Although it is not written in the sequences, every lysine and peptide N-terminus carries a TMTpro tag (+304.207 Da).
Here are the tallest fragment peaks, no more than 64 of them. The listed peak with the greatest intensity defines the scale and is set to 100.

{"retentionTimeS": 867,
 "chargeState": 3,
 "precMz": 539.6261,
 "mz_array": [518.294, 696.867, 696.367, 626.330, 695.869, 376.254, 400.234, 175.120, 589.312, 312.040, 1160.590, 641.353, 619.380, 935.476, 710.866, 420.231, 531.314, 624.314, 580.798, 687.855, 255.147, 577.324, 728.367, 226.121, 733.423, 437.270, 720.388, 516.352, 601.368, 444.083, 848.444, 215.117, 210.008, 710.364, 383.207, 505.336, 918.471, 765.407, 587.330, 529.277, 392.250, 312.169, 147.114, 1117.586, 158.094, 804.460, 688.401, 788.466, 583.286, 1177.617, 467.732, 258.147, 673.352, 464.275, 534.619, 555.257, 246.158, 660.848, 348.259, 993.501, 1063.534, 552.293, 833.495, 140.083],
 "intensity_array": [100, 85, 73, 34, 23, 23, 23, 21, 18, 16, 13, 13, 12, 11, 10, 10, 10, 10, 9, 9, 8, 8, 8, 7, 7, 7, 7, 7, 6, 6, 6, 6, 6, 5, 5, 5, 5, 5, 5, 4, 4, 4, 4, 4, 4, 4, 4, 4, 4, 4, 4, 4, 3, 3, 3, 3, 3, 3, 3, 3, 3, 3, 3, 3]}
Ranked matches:
- APQSM(ox)RPEAGPR, firm
Calculated mass: 1615.8425 Da; Share of listed intensity explained: 35%; Cleavages seen: 8 of 11; Protein: von Willebrand factor A domain-containing protein 1 (Vwa1, Q8R2Z5); Location: 402-413; Taxon: Mus musculus; Observed mass: 1615.856 Da; Stretches of unproven order: P2-Q3, M5-R6, A9-G10
Peak labels:
y1-17	158.094
y1	175.120
int. AGP	226.121
y2-17	255.147
y3-17	312.169
a1	348.259
b1	376.254
y4-17	383.207
y4	400.234
precursor-64^3	518.294
y5	529.277
b3	601.368
y6	626.330
b10^2	673.352
b4	688.401
y7-17	765.407
y11-64	1177.617

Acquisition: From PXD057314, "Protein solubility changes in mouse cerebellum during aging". The sample was obtained from Mus musculus. Experimental condition: run type: fraction series; material: cerebellum; fraction: 42. enzyme=trypsin. Note that the data were acquired on Orbitrap Exploris 480 with HCD fragmentation.